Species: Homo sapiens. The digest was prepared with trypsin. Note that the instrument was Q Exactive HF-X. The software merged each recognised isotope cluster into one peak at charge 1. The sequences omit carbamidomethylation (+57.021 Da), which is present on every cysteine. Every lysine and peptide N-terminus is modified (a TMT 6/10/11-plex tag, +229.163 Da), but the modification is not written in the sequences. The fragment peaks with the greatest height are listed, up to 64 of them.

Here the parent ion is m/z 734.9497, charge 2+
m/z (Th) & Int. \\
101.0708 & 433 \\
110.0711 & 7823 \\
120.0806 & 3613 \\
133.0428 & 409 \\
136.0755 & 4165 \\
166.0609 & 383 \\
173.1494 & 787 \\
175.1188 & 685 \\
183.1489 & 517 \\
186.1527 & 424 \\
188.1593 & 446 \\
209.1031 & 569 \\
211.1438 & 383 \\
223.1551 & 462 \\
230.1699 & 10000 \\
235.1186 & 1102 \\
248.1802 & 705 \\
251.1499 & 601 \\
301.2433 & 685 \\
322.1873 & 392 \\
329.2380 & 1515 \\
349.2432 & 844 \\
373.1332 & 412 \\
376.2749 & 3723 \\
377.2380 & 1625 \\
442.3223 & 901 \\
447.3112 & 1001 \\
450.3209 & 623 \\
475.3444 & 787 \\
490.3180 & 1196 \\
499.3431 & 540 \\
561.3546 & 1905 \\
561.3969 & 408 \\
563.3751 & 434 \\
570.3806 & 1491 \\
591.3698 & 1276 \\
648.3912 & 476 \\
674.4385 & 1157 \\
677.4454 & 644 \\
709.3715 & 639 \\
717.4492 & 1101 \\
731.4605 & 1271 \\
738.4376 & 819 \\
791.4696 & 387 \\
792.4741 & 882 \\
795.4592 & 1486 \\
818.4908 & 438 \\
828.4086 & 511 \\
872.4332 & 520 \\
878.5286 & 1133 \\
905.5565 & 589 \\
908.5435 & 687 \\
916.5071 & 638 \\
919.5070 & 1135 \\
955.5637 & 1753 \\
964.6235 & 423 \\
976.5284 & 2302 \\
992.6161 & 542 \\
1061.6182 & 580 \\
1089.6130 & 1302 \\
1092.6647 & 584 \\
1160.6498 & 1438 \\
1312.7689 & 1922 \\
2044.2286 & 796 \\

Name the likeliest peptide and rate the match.
FTLFGIANK
Certainty: 99%

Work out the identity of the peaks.
- 376.27: y1
- 490.32: y2
- 561.35: y3
- 674.44: y4
- 731.46: y5
- 878.53: y6
- 1092.66: y8
- 377.24: b1
- 591.37: b3
- 738.44: b4
- 795.46: b5
- 908.54: b6
- 349.24: a1
- 563.38: a3
- 120.08: Imm-F
- 230.17: cleaved tag